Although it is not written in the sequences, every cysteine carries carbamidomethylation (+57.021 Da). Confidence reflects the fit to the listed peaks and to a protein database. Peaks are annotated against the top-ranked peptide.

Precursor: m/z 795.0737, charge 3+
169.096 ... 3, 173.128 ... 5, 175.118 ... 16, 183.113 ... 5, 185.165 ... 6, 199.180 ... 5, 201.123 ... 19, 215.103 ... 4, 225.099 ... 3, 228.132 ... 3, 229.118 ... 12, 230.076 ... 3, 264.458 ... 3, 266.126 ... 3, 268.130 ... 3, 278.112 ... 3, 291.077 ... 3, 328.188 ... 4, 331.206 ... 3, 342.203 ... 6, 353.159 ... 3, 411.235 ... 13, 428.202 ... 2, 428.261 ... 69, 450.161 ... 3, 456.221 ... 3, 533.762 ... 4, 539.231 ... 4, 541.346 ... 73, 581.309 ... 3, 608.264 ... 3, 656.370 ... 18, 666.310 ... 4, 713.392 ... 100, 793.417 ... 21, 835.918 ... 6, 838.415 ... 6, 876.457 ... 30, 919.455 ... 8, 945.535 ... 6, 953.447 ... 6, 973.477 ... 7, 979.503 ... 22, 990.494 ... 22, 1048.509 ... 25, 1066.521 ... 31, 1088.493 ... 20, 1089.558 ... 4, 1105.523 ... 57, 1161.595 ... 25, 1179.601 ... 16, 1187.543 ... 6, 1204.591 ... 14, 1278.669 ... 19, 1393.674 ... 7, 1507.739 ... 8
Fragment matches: 175.12 is y1 | 201.12 is a2 | 215.10 is VD internal | 225.10 is SH internal | 229.12 is b2 | 230.08 is DN internal | 266.13 is HQ internal | 278.11 is NY internal | 328.19 is DLV internal | 331.21 is y3 | 342.20 is b3 | 411.24 is y4-17 | 428.26 is y4 | 450.16 is DNYG internal | 533.76 is b9^2 | 539.23 is SHQW internal | 541.35 is y5 | 581.31 is b10-18^2 | 656.37 is y6 | 713.39 is y7 | 793.42 is b7 | 835.92 is b14^2 | 876.46 is y8 | 919.46 is y16-18^2 | 973.48 is y9-17 | 979.50 is b8 | 990.49 is y9 | 1048.51 is b9-18 | 1066.52 is b9 | 1088.49 is y10-17 | 1105.52 is y10 | 1161.60 is b10-18 | 1179.60 is b10 | 1204.59 is y11 | 1278.67 is b11 | 1507.74 is b13
Rank 1: LDLVSHQWSLVDNYGDIPGVR (confident)
PTMs: none
Molecular formula: C107H163N29O33
Calculated mass: 2382.1968 Da
Bond coverage: 15 of 20
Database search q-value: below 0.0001
Protein match: BTB domain-containing protein (SMACR_05744, A0A8S8ZND8)
Location: 113-133
Observed mass: 2382.199 Da
Order not shown by the fragments: L1-D2, V4-Q7, G19-V20

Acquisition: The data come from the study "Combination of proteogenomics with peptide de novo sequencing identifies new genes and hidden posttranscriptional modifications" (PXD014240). Sample organism: Sordaria macrospora. Recorded for this sample: strain: R19027 (wild type); genotype: wild type; genome: PRJNA391581; material: mycelium; time: 7 days; medium: BMM liquid medium; method: trypsin digestion, pH 8. The digestion used trypsin.